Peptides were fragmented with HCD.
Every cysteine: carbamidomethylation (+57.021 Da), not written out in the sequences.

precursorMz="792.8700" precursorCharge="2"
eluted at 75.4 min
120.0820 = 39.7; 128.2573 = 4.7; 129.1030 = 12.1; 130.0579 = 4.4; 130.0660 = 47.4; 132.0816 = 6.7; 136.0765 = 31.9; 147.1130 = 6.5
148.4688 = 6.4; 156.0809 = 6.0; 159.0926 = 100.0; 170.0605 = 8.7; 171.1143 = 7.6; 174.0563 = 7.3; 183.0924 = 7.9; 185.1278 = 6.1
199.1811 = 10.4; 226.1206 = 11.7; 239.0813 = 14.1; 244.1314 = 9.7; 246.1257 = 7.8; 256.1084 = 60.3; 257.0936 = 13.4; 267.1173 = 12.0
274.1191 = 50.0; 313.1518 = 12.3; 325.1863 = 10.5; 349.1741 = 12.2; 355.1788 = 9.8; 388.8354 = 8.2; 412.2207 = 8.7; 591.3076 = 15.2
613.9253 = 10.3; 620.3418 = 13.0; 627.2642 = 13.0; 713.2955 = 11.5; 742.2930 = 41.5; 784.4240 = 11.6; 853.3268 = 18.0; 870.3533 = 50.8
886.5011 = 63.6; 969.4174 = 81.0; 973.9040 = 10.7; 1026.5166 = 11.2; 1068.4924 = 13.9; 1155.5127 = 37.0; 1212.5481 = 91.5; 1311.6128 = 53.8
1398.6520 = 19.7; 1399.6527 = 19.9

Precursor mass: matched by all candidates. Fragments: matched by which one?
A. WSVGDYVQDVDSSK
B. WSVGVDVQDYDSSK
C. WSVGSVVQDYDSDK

C

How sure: 99%
Peak annotations:
y1-H2O	129.1030
imm(Y)	136.0765
y1	147.1130
imm(W)	159.0926
y2-H2O	244.1314
a2	246.1257
b2-H2O	256.1084
b2	274.1191
y3	349.1741
b3-H2O	355.1788
y5	627.2642
y6	742.2930
y7-NH3	853.3268
y7	870.3533
y8	969.4174
y9	1068.4924
y10	1155.5127
y11	1212.5481
y12	1311.6128
y13	1398.6520
y13 13C	1399.6527